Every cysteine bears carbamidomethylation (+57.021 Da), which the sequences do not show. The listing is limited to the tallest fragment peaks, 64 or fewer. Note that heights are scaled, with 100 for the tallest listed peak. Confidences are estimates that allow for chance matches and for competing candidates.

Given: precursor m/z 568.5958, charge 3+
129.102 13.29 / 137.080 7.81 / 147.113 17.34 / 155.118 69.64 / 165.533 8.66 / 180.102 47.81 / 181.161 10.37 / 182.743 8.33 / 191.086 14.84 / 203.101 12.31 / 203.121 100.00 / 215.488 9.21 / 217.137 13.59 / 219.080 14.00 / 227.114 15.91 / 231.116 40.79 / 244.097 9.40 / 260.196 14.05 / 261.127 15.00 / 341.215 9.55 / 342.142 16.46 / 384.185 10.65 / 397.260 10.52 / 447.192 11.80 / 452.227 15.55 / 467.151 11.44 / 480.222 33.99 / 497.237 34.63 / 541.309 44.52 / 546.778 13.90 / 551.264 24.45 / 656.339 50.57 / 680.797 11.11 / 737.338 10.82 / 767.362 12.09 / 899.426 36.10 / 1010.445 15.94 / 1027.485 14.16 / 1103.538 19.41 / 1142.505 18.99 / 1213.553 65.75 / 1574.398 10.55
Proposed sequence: VMIM[Oxidation]ADQDQDGSHIK
Confidence: 99%
Alternatives: none in contention
Mods: oxidation on M4
Formula: C69H114N20O26S2
Mass error: +0.1 ppm
Cleavages seen: 11 of 14
Neutral mass: 1702.766 Da
Stretches of unproven order: V1-M2, D8-Q9, G11-S12
Identified fragments: 129.102 y1-H2O, 147.113 y1, 191.086 int. M[Oxidation]A-CO, 203.121 a2, 219.080 int. M[Oxidation]A, 231.116 b2, 260.196 y2, 261.127 int. IM[Oxidation], 384.185 y7-NH3^2+, 397.260 y3, 447.192 int. IM[Oxidation]AD, 541.309 y5, 656.339 y6, 680.797 y12^2+, 737.338 y13^2+, 767.362 y7-NH3, 899.426 y8, 1010.445 y9-NH3, 1027.485 y9, 1142.505 y10, 1213.553 y11

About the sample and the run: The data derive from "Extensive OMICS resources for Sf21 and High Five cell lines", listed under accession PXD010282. The study covers Spodoptera frugiperda and Trichoplusia ni. Sample conditions: strain: High Five; material: cells; extract: tryptic peptides, high pH reversed-phase prefractionated; method: MaxQuant Andromeda peak list, HCD FTMS. Digestion was done with trypsin. Where isotope peaks gave a fragment's charge, it was converted to its singly charged m/z.